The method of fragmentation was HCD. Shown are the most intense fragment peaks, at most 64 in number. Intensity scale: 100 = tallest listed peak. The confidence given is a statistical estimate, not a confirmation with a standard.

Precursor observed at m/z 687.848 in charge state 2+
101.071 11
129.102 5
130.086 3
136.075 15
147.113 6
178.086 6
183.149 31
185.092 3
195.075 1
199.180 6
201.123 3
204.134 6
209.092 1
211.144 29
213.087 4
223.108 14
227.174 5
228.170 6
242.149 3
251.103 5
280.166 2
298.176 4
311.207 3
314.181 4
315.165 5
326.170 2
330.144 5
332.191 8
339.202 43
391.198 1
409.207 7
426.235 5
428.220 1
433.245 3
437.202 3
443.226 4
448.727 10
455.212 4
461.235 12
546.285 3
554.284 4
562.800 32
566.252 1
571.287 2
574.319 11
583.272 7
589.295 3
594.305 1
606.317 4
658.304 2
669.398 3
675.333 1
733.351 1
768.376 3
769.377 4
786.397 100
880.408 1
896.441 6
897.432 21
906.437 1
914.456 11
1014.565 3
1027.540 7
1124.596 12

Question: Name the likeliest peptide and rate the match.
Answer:
1. YSPLQPDIEQGK	near certain

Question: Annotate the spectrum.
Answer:
786.397 → y7
339.202 → internal PLQ
562.800 → y10²⁺
183.149 → internal PL-CO
211.144 → internal PL
897.432 → b8-NH3
136.075 → imm(Y)
223.108 → a2
1124.596 → y10
461.235 → b4
914.456 → b8
101.071 → imm(Q)
574.319 → y5
448.727 → y8-H2O²⁺
332.191 → y3
583.272 → internal PDIEQ
1027.540 → y9
896.441 → b8-H2O
147.113 → y1
204.134 → y2
251.103 → b2
315.165 → y3-NH3
129.102 → y1-H2O
330.144 → b3-H2O
426.235 → internal SPLQ
455.212 → internal PDIE
213.087 → internal PD
554.284 → y10-NH3²⁺
298.176 → internal SPL
314.181 → y3-H2O
769.377 → y7-NH3
606.317 → y11²⁺
443.226 → b4-H2O
242.149 → internal LQ
185.092 → internal SP
589.295 → b5
433.245 → a4
130.086 → y1-NH3
326.170 → internal PDI
280.166 → internal SPL-H2O
571.287 → b5-H2O

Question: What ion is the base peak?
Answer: The peak at m/z 786.397 is y7: the last 7 residues (PDIEQGK), charge 1+.

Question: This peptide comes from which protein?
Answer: Dysferlin (DYSF, O75923), residues 1771 to 1782.

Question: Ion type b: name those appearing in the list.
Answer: b2, b4, b5 and b8.

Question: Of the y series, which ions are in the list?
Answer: y1, y2, y3, y5, y7, y9, y10 and y11.